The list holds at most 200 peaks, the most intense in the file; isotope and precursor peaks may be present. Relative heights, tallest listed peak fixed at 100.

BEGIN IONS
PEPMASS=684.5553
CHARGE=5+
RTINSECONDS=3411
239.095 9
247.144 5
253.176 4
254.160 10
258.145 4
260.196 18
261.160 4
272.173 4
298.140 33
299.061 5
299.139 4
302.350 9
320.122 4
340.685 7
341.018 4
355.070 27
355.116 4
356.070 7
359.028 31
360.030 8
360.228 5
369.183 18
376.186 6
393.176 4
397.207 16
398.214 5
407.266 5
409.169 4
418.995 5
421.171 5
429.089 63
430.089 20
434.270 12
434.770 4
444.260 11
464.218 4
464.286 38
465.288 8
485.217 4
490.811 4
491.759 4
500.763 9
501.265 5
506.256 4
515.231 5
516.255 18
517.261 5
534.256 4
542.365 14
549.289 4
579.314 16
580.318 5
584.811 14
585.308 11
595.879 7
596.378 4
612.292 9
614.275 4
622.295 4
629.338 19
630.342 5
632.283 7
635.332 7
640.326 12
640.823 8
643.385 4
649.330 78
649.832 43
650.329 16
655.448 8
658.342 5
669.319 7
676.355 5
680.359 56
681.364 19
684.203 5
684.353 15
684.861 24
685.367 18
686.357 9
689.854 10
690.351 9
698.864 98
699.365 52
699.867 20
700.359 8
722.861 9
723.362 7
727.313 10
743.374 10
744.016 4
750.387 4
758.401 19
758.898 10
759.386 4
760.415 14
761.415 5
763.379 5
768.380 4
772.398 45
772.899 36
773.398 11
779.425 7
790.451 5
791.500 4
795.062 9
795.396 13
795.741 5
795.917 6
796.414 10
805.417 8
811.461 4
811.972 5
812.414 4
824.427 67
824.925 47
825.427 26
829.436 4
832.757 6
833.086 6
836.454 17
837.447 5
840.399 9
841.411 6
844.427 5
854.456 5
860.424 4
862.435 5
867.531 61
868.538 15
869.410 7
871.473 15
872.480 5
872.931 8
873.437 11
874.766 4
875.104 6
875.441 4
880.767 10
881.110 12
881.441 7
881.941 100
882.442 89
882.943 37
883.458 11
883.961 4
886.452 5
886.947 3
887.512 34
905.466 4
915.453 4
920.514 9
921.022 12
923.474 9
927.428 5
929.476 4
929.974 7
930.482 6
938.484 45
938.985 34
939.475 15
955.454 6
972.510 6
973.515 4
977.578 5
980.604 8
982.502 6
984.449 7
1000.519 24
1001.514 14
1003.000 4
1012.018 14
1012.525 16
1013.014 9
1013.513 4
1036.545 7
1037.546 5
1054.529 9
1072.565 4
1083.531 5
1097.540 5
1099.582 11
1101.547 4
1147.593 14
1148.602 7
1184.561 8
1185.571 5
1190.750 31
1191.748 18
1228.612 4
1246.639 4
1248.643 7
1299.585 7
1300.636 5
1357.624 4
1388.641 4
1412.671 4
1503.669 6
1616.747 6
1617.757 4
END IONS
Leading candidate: RPDFLGGKEPAEVFIDGWRPDLSGVTDGFIK (0.99)
Formula: C157H236N40O46
Theoretical neutral mass: 3417.7357 Da
Precursor error: +1.3 ppm
Share of listed intensity explained: 60%
Cleavages seen: 26 of 30
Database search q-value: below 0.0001
Measured neutral mass: 3417.740 Da
Fragment annotation:
260.196: y2
407.266: y3
464.286: y4
579.314: y5
680.359: y6
340.685: y6^2+
779.425: y7
836.454: y8
923.474: y9
1248.643: y12
795.917: y14^2+
824.427: y15^2+
881.941: y16^2+
938.484: y17^2+
1012.018: y18^2+
254.160: b2
369.183: b3
516.255: b4
629.338: b5
686.357: b6
743.374: b7
871.473: b8
1000.519: b9
500.763: b9^2+
549.289: b10^2+
584.811: b11^2+
649.330: b12^2+
698.864: b13^2+
772.398: b14^2+
886.452: b16^2+
795.062: b21^3+
832.757: b22^3+
880.767: b24^3+
905.466: y9-H2O
872.931: y16-H2O^2+
873.437: y16-NH3^2+
929.476: y17-H2O^2+
929.974: y17-NH3^2+
1003.000: y18-H2O^2+
854.456: b8-NH3
982.502: b9-H2O
491.759: b9-H2O^2+
640.326: b12-H2O^2+
689.854: b13-H2O^2+
247.144: internal VF
258.145: internal KE
261.160: internal FL
298.140: internal EPA
320.122: internal DGF
360.228: internal VFI
376.186: internal DFL
397.207: internal PAEV
421.171: internal TDGF
515.231: internal DGWR
398.214: internal PAEV iso1
465.288: y4 iso1
501.265: b9^2+ iso1
517.261: b4 iso1
580.318: y5 iso1
585.308: b11^2+ iso1
630.342: b5 iso1
640.823: b12-H2O^2+ iso1
649.832: b12^2+ iso1
650.329: b12^2+ iso2
681.364: y6 iso1
690.351: b13-H2O^2+ iso1
699.365: b13^2+ iso1
699.867: b13^2+ iso2
772.899: b14^2+ iso1
773.398: b14^2+ iso2
795.396: b21^3+ iso1
796.414: y14^2+ iso1
824.925: y15^2+ iso1
825.427: y15^2+ iso2
833.086: b22^3+ iso1
872.480: b8 iso1
882.442: y16^2+ iso1
882.943: y16^2+ iso2
886.947: b16^2+ iso1
930.482: y17-NH3^2+ iso1
938.985: y17^2+ iso1
1001.514: b9 iso1
1012.525: y18^2+ iso1

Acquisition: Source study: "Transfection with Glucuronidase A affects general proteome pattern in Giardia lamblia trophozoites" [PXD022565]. The sample was sourced from Giardia duodenalis assemblage B. Experimental condition: strain: WBC6; material: trophozoites; genotype: wild type (untransfected); medium: modified TYI-S-33. Digestion enzyme: trypsin. MS/MS on Q Exactive HF, fragmentation by HCD.